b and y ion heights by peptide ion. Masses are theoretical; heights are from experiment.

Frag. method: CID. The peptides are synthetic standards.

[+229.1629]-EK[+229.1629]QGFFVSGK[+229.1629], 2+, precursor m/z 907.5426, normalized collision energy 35
359.213 | 60 [b1]
376.276 | 180 [y1]
433.297 | 170 [y2]
457.271 | 10 [y6++]
485.782 | 30 [y7++]
520.329 | 360 [y3]
524.813 | 30 [b5++]
549.811 | 20 [y8++]
598.347 | 140 [b6++]
619.398 | 180 [y4]
647.882 | 80 [b7++]
691.398 | 50 [b8++]
716.471 | 260 [b2]
719.908 | 60 [b9++]
728.440 | 1000 [y9++]
766.466 | 250 [y5]
844.529 | 690 [b3]
913.534 | 40 [y6]
970.556 | 310 [y7]
1048.619 | 220 [b5]
1098.615 | 170 [y8]
1195.688 | 230 [b6]
1294.756 | 340 [b7]
1381.788 | 160 [b8]
1438.809 | 80 [b9]
1455.872 | 210 [y9]

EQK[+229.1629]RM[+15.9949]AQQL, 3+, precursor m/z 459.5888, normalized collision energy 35
260.160 | 174 [y2]
381.700 | 652 [y6++]
386.237 | 130 [b4++]
388.219 | 87 [y3]
495.274 | 87 [b6++]
559.303 | 783 [b7++]
560.329 | 478 [y7++]
606.292 | 87 [y5]
615.366 | 261 [b3]
623.332 | 1000 [b8++]
624.358 | 217 [y8++]
762.393 | 43 [y6]

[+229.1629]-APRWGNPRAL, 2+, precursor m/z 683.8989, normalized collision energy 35
301.207 | 150 [b1]
407.222 | 10 [y7++]
456.293 | 180 [y4]
504.782 | 20 [b7++]
533.799 | 160 [y9++]
554.361 | 100 [b3]
570.336 | 40 [y5]
582.833 | 400 [b8++]
618.352 | 120 [b9++]
627.357 | 1000 [y6]
740.440 | 10 [b4]
797.462 | 30 [b5]
813.437 | 150 [y7]
911.505 | 150 [b6]
1008.558 | 20 [b7]
1066.590 | 50 [y9]

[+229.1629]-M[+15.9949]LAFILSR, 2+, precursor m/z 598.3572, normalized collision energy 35
175.119 | 190 [y1]
244.663 | 20 [y4++]
262.151 | 70 [y2]
375.235 | 90 [y3]
377.206 | 460 [b1]
488.319 | 130 [y4]
490.290 | 280 [b2]
561.327 | 150 [b3]
635.388 | 200 [y5]
706.425 | 370 [y6]
708.395 | 280 [b4]
819.509 | 1000 [y7]
821.479 | 720 [b5]
934.563 | 450 [b6]
1021.595 | 440 [b7]

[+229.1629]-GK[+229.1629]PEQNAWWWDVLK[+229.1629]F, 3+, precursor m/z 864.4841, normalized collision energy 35
371.255 | 17 [b3++]
435.776 | 100 [b4++]
499.805 | 83 [b5++]
523.344 | 333 [y2]
556.827 | 267 [b6++]
592.345 | 600 [b7++]
611.845 | 67 [y7++]
636.428 | 383 [y3]
644.450 | 200 [b2]
685.385 | 950 [b8++]
704.884 | 50 [y8++]
735.497 | 367 [y4]
740.403 | 67 [y9++]
741.502 | 100 [b3]
778.425 | 800 [b9++]
797.424 | 167 [y10++]
850.524 | 483 [y5]
870.545 | 50 [b4]
871.464 | 117 [b10++]
925.975 | 50 [y12++]
928.978 | 1000 [b11++]
974.501 | 50 [y13++]
978.512 | 450 [b12++]
998.604 | 67 [b5]
1035.054 | 283 [b13++]
1036.603 | 633 [y6]
1112.646 | 50 [b6]
1153.130 | 17 [y14++]
1183.684 | 100 [b7]
1222.682 | 283 [y7]
1369.763 | 67 [b8]
1408.761 | 83 [y8]
1479.799 | 33 [y9]
1555.842 | 33 [b9]

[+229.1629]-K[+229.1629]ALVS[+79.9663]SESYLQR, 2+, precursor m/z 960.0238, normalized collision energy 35
303.178 | 20 [y2]
398.203 | 20 [y6++]
416.262 | 90 [y3]
525.219 | 10 [y8++]
562.828 | 40 [b6++]
574.753 | 20 [y9++]
579.325 | 140 [y4]
587.428 | 470 [b1]
627.349 | 20 [b7++]
631.295 | 30 [y10++]
658.465 | 220 [b2]
666.357 | 510 [y5]
670.865 | 50 [b8++]
752.397 | 30 [b9++]
771.549 | 650 [b3]
795.400 | 110 [y6]
808.939 | 30 [b10++]
870.618 | 500 [b4]
872.968 | 150 [b11++]
882.432 | 1000 [y7]
1037.616 | 10 [b5]
1049.430 | 170 [y8]
1124.648 | 10 [b6]
1148.498 | 50 [y9]
1253.691 | 180 [b7]
1261.582 | 110 [y10]
1332.620 | 180 [y11]
1340.723 | 20 [b8]
1503.786 | 20 [b9]
1616.870 | 40 [b10]
1744.929 | 70 [b11]

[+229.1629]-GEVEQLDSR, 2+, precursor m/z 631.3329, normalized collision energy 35
245.635 | 40 [y4++]
262.151 | 580 [y2]
416.234 | 60 [b2]
515.303 | 50 [b3]
618.321 | 70 [y5]
644.345 | 110 [b4]
747.363 | 20 [y6]
772.404 | 70 [b5]
846.432 | 60 [y7]
885.488 | 70 [b6]
975.474 | 10 [y8]
1000.515 | 1000 [b7]
1087.547 | 20 [b8]

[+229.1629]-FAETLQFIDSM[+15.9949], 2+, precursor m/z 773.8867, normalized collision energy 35
253.085 | 80 [y2]
368.112 | 310 [y3]
377.239 | 30 [b1]
448.276 | 30 [b2]
481.196 | 170 [y4]
577.318 | 130 [b3]
628.265 | 450 [y5]
678.366 | 170 [b4]
756.323 | 780 [y6]
791.450 | 290 [b5]
869.407 | 180 [y7]
919.509 | 700 [b6]
970.455 | 130 [y8]
1066.577 | 420 [b7]
1099.498 | 40 [y9]
1170.535 | 50 [y10]
1179.661 | 1000 [b8]
1294.688 | 240 [b9]
1381.720 | 110 [b10]